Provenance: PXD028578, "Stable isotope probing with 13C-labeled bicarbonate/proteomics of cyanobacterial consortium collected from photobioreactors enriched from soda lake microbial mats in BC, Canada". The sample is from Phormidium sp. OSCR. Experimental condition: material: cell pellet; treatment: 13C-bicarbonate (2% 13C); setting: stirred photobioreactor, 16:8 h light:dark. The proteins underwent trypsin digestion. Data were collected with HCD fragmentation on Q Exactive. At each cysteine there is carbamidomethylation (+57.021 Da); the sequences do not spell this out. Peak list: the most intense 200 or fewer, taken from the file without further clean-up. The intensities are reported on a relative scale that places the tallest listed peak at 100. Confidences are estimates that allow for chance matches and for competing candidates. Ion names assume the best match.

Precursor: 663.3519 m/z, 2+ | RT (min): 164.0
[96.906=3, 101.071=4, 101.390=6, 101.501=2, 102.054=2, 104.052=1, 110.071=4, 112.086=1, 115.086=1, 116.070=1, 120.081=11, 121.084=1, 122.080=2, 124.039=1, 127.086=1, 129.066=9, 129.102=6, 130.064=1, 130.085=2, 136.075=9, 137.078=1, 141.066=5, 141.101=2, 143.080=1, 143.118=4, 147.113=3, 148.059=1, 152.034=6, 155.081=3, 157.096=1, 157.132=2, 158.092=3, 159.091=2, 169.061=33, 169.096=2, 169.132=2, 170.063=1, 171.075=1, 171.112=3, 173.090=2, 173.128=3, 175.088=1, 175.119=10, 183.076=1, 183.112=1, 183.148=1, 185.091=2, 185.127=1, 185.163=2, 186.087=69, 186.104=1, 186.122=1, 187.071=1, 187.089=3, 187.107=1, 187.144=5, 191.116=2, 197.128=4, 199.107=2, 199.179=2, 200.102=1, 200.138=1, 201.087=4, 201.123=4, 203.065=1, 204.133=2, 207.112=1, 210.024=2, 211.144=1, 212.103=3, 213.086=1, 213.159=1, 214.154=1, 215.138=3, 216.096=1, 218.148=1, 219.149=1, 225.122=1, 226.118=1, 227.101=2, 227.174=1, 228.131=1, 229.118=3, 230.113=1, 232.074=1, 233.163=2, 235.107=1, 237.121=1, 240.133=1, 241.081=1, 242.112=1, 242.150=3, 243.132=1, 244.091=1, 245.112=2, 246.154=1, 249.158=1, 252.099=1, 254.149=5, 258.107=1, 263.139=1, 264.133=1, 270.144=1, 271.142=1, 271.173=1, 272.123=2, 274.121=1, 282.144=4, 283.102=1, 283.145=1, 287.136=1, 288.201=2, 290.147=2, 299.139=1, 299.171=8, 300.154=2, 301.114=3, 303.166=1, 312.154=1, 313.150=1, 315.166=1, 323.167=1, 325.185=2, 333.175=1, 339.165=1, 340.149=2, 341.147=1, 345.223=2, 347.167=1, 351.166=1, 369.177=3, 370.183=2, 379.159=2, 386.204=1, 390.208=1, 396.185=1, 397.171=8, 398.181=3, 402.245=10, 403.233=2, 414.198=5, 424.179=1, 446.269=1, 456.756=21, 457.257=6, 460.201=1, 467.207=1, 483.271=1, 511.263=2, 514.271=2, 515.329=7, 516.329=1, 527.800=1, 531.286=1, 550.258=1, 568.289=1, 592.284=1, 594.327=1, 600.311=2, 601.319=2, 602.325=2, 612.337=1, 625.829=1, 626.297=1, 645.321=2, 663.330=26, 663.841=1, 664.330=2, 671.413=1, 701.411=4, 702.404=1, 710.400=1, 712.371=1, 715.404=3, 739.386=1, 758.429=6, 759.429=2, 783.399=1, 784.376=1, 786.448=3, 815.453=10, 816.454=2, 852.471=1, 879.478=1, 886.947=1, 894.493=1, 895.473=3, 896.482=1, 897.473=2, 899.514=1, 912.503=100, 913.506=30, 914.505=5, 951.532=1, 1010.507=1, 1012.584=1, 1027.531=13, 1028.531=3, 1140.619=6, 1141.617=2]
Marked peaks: 912.503 [y9], 186.087 [b2], 169.061 [b2-NH3], 913.506 [y9 iso1], 456.756 [y9++], 1027.531 [y10], 175.119 [y1], 815.453 [y8], 402.245 [y4], 299.171 [b3], 397.171 [b4-NH3], 515.329 [y5], 457.257 [y9++ iso1], 1140.619 [y11], 758.429 [y7], 414.198 [b4], 914.505 [y9 iso2], 201.123 [internal LD-CO], 101.071 [imm. Q], 143.118 [internal LG-CO], 701.411 [y6], 282.144 [b3-NH3], 158.092 [a2], 1028.531 [y10 iso1], 229.118 [internal LD], 212.103 [internal PGG], 398.181 [internal PGGW], 895.473 [y9-NH3], 171.112 [internal LG], 242.150 [internal QL], 155.081 [internal PG], 159.091 [imm. W], 1141.617 [y11 iso1], 185.091 [internal DP-CO], 345.223 [y3], 511.263 [internal PGGWL], 759.429 [y7 iso1], 514.271 [y10++], 288.201 [y2], 816.454 [y8 iso1], 896.482 [y9-NH3 iso1], 213.086 [internal DP], 625.829 [y12-H2O++], 170.063 [b2-NH3 iso1], 396.185 [b4-H2O], 1010.507 [y10-NH3], 127.086 [internal PG-CO], 386.204 [a4], 568.289 [internal PGGWLG], 516.329 [y5 iso1], 283.145 [b3-NH3 iso1], 112.086 [imm. R-NH3], 214.154 [internal QL-CO], 271.173 [a3], 550.258 [b6-H2O]
Peptide: GQLDPGGWLGGLR
Chance of being right: 99%
Modified residues: none
Formula: C59H92N18O17
Monoisotopic mass: 1324.6888 Da
Share of listed intensity explained: 63%
Backbone bonds with an ion: 11 of 12
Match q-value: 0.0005
Peptide ends: one end was not made by the enzyme
Residues the ladder does not order: G1-Q2